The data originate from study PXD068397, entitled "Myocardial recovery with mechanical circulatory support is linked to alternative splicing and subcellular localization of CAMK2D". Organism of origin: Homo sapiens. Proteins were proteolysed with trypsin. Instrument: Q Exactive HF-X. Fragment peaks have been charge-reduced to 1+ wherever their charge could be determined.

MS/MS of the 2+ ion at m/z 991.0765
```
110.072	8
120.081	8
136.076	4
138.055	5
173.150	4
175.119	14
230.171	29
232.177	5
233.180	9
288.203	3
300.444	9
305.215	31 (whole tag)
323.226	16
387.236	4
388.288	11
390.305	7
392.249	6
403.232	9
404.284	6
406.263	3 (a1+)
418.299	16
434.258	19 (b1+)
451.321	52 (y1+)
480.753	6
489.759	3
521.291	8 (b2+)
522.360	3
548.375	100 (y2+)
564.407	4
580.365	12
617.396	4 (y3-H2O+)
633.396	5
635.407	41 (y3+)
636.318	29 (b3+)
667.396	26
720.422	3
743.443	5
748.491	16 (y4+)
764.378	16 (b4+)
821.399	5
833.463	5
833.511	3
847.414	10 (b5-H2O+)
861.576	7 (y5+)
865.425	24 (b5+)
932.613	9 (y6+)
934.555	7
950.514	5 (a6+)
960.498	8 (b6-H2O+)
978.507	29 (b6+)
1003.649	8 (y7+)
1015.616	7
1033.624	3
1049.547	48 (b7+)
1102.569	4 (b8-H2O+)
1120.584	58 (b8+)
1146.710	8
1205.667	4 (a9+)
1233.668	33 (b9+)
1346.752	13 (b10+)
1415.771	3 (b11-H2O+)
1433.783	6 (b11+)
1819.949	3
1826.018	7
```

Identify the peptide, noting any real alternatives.
[+304.2071]-ESDQTLAALLSPK[+304.2071], almost certain

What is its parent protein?
Protein SON (SON, P18583), residues 1687 to 1699.

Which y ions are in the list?
y1, y2, y3, y4, y5, y6 and y7.